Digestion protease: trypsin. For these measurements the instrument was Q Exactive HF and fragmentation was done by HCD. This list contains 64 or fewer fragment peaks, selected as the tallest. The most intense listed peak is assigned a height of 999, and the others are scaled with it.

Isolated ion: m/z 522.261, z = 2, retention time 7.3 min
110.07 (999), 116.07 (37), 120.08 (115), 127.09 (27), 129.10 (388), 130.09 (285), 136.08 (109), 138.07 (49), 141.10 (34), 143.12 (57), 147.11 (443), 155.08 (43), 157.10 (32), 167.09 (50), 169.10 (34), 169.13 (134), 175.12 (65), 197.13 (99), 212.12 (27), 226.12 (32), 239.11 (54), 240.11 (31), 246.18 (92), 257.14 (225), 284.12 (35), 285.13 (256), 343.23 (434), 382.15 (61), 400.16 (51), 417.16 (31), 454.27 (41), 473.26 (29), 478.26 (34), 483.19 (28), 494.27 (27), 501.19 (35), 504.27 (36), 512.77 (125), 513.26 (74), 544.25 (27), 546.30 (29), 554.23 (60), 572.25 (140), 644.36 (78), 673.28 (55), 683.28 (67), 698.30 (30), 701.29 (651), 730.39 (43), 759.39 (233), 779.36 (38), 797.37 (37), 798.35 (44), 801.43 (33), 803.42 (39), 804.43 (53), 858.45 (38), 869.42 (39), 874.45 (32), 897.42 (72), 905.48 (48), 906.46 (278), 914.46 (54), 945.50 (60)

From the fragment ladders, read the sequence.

A precursor at m/z 522.261 with charge 2+ means a neutral mass of 1042.507 Da.

y ladder (C-terminus first), start = water + proton (19.018):
y1 147.11: +128.09 = K
y2 246.18: +99.07 = V
y3 343.23: +97.05 = P
y(n) 644.36: +301.13 = residues left unassigned
y(n) 759.39: +115.03 = D
y(n) 906.46: +147.07 = F
Between the last y ion and the whole peptide (MH+): 137.05 = H

With a proton (1.007) as the starting point, the b ladder from the N-terminus reads:
b2 285.13: +284.12 = a gap, perhaps F + H
b3 400.16: +115.03 = D
b5 572.25: +172.09 = a gap, perhaps A + T
b6 701.29: +129.04 = E
b7 798.35: +97.06 = P
b8 897.42: +99.07 = V
Remaining mass between the last b ion and MH+ - H2O: 128.08 = K

Together the steps give HFD<gap 172.09>EPVK, with each open stretch written as its mass.

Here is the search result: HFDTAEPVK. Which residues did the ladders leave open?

TA weighs 172.085, for the gap of 172.09.
Calculated mass 1042.508 Da; observed 1042.507 Da.

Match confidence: secure
Explained peaks: 110.07 = imm H; 120.08 = imm F; 129.10 = y1-H2O; 130.09 = y1-NH3; 147.11 = y1; 169.13 = internal PV-CO; 197.13 = internal PV; 246.18 = y2; 257.14 = a2; 285.13 = b2; 343.23 = y3; 382.15 = b3-H2O; 400.16 = b3; 417.16 = internal DTAE; 454.27 = y4-H2O; 544.25 = a5; 554.23 = b5-H2O; 572.25 = b5; 644.36 = y6; 683.28 = b6-H2O; 701.29 = b6; 759.39 = y7; 798.35 = b7; 869.42 = a8; 897.42 = b8; 906.46 = y8